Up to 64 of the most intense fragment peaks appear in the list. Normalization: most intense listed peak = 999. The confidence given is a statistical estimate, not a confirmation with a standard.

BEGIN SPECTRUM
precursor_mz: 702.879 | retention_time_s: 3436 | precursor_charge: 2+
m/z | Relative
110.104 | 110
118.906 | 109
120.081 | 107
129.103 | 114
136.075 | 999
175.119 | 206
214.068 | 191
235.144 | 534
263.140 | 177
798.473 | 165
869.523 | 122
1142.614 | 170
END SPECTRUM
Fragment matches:
175.12: y(1) +R
869.52: y(9)
1142.61: y(12) +SAD
263.14: b(2) +VY
235.14: a(2)
136.08: immonium Y
Ranked matches:
* VYSADASGIVAPVR: 90%
Modified residues: none
Theoretical neutral mass: 1403.7409 Da
Share of listed intensity explained: 73%
Backbone bonds with an ion: 3 of 13
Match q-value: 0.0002
Precursor neutral mass: 1403.743 Da

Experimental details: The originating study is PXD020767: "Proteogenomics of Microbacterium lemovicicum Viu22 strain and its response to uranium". The sample analysed here came from Microbacterium sp. LEw-1055. Sample conditions: strain: Viu22. Digestion enzyme: trypsin. These spectra were measured on Q Exactive HF.